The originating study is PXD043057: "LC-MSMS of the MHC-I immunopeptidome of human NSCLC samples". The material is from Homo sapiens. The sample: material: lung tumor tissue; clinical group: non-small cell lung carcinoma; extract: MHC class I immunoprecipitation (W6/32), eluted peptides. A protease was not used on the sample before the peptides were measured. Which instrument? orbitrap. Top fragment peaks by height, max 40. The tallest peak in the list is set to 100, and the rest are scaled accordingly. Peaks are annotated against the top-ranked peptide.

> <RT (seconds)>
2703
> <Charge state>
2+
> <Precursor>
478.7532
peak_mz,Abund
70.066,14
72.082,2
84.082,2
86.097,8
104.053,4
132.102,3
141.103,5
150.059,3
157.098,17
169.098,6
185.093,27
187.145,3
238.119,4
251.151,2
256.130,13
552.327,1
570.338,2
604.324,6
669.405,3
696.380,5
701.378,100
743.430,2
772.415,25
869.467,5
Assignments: immonium P 70.066, immonium L/I 86.097, immonium M 104.053, int. PA-CO 141.103, y(1) 150.059, a(2) 157.098, int. PA 169.098, b(2) 185.093, b(3)-H2O 238.119, b(3) 256.130, int. PGRLGA 552.327, y(6) 604.324, y(7) 701.378, y(8) 772.415, y(9) 869.467
Likeliest peptide: SPAPGRLGAM
Estimated probability: 99%
PTMs: none
Mass error: +1.0 ppm
Share of listed intensity explained: 91%
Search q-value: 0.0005
From protein: Death-inducer obliterator 1 (DIDO1, Q9BTC0)
Protein positions: 650-659
Protein's organism: Homo sapiens
Residues whose order the peaks leave open: G5-A9